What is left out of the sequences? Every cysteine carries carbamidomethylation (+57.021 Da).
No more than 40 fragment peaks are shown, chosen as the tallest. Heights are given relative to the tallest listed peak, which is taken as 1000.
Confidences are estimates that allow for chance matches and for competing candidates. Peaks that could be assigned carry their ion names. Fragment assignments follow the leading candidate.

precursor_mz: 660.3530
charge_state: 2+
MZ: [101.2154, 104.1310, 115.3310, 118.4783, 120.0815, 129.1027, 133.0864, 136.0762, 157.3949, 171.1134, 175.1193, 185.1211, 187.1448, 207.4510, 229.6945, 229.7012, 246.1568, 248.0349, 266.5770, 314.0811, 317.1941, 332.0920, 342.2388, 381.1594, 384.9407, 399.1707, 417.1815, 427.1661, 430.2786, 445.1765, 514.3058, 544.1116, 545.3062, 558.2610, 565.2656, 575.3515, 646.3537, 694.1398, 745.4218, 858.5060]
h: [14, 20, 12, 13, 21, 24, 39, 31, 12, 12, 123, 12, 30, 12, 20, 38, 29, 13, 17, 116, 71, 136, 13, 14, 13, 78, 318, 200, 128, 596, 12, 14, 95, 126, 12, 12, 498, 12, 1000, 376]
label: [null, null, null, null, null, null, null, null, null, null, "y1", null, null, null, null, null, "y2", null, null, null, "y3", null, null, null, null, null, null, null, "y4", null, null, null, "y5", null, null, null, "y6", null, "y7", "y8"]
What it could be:
- CSTLIVTDLAAR 99%
PTMs: only the fixed ones; Elemental formula: C55H98N16O19S; Precursor error: -0.0 ppm; Bond coverage: 8 of 11; From protein: ATP-dependent RNA helicase DDX54 (Ddx54, Q8K4L0); Stretches of unproven order: C1-L4

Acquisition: The sample derives from Mus musculus. The proteins underwent trypsin digestion. The instrument in this experiment was Q Exactive HF. The peak lists were processed by MaxQuant, which moves fragments of known charge to their 1+ m/z.